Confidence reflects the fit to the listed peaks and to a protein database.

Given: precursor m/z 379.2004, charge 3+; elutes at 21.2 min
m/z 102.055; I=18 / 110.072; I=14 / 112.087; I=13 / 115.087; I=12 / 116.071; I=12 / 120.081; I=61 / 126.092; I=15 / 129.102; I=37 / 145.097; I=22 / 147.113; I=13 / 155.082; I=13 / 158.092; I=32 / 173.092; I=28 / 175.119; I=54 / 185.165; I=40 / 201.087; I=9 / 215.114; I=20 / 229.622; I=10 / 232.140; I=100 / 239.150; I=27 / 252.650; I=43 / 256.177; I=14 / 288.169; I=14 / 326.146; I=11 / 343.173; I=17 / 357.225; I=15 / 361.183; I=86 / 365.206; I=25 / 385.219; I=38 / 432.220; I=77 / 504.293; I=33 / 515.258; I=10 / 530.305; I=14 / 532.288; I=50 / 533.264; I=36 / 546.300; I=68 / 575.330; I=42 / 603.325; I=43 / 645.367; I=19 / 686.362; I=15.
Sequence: VREFATAEGR, probability 99%
Mods: none
Calculated mass: 1134.5782 Da
Error: +1.1 ppm
Intensity explained: 72%
Bonds covered: 8 of 9
Neutral mass: 1134.579 Da
Order not shown by the fragments: V1-R2
Peak identities: [(175.119, "y1"), (232.140, "y2"), (361.183, "y3"), (432.220, "y4"), (533.264, "y5"), (256.177, "b2"), (385.219, "b3"), (532.288, "b4"), (603.325, "b5"), (158.092, "y1-NH3"), (215.114, "y2-NH3"), (343.173, "y3-H2O"), (239.150, "b2-NH3"), (120.081, "b2-NH3(2+)"), (515.258, "b4-NH3"), (686.362, "b6-H2O"), (357.225, "a3"), (504.293, "a4"), (575.330, "a5"), (145.097, "AT-CO internal"), (155.082, "AT-H2O internal"), (173.092, "AT internal"), (201.087, "AE internal"), (102.055, "Imm-E"), (112.087, "Imm-R-NH3")]

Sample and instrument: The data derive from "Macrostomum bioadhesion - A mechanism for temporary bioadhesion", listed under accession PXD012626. The sample is from Macrostomum lignano. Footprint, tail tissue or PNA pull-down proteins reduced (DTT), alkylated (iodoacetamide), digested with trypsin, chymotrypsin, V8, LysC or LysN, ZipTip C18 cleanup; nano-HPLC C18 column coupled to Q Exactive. The sample: strain: DV1. Proteolysis: trypsin. Instrument: Q Exactive, HCD.